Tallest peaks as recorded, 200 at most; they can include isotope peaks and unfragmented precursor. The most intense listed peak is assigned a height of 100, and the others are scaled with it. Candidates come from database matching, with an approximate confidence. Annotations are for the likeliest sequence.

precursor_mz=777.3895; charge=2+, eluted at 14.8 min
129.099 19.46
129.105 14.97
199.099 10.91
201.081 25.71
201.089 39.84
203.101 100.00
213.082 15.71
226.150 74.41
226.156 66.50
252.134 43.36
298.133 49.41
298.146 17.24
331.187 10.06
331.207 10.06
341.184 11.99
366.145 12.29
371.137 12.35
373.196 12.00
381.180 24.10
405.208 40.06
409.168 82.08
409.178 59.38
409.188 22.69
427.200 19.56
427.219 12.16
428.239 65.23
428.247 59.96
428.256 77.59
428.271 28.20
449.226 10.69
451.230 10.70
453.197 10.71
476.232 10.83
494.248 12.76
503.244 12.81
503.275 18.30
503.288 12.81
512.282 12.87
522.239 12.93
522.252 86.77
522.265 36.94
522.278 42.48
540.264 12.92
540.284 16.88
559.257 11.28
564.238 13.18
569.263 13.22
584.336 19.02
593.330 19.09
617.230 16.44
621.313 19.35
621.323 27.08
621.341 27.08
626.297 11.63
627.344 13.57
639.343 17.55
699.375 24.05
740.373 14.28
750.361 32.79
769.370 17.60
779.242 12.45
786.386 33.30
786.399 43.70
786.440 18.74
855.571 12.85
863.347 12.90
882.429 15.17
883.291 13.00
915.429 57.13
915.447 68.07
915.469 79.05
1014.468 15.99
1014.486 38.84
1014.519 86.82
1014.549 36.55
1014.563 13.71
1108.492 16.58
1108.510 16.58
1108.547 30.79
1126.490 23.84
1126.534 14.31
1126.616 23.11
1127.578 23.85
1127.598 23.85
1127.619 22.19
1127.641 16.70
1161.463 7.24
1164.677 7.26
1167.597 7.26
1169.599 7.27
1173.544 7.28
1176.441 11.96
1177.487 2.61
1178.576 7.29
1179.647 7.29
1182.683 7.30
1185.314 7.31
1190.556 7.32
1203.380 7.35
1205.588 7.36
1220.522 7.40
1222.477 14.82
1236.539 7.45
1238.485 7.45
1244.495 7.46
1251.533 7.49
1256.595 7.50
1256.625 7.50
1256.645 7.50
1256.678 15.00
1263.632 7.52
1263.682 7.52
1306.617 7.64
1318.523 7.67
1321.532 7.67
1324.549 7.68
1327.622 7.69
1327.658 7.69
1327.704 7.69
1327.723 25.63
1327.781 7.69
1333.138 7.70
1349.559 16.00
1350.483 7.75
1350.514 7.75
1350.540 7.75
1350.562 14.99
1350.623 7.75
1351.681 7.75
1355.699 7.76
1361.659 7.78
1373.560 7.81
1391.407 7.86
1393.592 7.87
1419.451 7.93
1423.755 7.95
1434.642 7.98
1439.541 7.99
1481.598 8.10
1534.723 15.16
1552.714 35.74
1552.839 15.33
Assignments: 203.101 is y2 +PS | 331.207 is y3 +K | 428.247 is y4 +P | 584.336 is y6 +GV | 699.375 is y7 +D | 786.399 is y8 +S | 915.447 is y9 +E | 1014.519 is y10 +V | 1127.598 is y11 +L | 1256.678 is y12 +E | 1327.723 is y13 +A | 298.146 is b3 +EPA | 427.200 is b4 +E | 540.264 is b5 +L | 639.343 is b6 +V | 1126.534 is b11 | 1351.681 is b13 +PK | 341.184 is y7-H2O^2 | 769.370 is y8-NH3 | 449.226 is y9-H2O^2 | 409.168 is b4-H2O | 522.252 is b5-H2O | 621.323 is b6-H2O | 750.361 is b7-H2O | 1108.510 is b11-H2O | 1205.588 is b12-H2O | 512.282 is a5
What it could be:
1. EPAELVESDGVPKPS | 99%
Molecular formula: C67H108N16O26
Monoisotopic mass: 1552.7621 Da
Error: +1.5 ppm
Share of listed intensity explained: 30%
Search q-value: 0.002
From protein: Interleukin-21 receptor (IL21R, Q9HBE5)
Protein positions: 336-350
Taxon: Homo sapiens
Residues the ladder does not order: E1-P2, G10-V11, P14-S15

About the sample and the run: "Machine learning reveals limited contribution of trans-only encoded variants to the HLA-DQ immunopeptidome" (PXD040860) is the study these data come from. The sample was prepared from Homo sapiens. Conditions of this sample: run type: fraction series; strain: IHW09093; material: HLA-homozygous B lymphoblastoid cells; medium: RPMI with 15% fetal bovine serum and sodium pyruvate; extract: HLA-DQ-bound peptides (SPVL3 antibody affinity eluate); fraction: RP-HPLC fraction 18. Protease: none. Source instrument: TripleTOF 5600.